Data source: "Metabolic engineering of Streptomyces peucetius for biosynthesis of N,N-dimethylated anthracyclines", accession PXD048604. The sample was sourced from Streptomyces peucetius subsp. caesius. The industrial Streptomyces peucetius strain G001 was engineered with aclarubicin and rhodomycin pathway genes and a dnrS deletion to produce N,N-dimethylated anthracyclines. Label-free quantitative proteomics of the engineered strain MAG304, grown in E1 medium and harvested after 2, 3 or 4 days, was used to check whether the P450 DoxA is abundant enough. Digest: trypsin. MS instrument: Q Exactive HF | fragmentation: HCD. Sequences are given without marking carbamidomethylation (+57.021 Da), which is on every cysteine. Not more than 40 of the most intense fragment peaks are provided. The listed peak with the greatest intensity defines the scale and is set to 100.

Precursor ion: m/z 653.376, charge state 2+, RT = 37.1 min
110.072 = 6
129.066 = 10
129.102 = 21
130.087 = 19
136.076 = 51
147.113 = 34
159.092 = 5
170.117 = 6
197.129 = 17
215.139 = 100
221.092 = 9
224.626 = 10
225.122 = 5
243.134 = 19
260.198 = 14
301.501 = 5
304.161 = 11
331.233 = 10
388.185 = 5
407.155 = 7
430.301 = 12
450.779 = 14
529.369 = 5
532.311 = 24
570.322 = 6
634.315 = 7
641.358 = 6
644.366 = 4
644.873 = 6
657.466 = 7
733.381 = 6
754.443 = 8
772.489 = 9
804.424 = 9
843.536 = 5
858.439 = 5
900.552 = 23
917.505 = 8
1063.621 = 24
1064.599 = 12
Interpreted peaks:
  215.139 a2
  136.076 imm Y
  147.113 y1
  1063.621 y10
  532.311 y10++
  900.552 y9
  129.102 y1-H2O
  243.134 b2
  130.087 y1-NH3
  450.779 y9++
  260.198 y2
  430.301 y4
  331.233 y3
  129.066 int. GA
  221.092 int. YG
  772.489 y7
  657.466 y6
  407.155 int. YGAD
  644.873 parent-H2O++ isotope
  225.122 b2-H2O
  529.369 y5
  858.439 b8-H2O
  388.185 b3-H2O
  843.536 y8
  644.366 parent-H2O++
Best match: EIYGADKVVALK
Confidence in the match: near certain
Modified residues: none; Chemical formula: C60H100N14O18; Monoisotopic mass: 1304.7340 Da; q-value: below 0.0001; Protein's organism: Streptomyces peucetius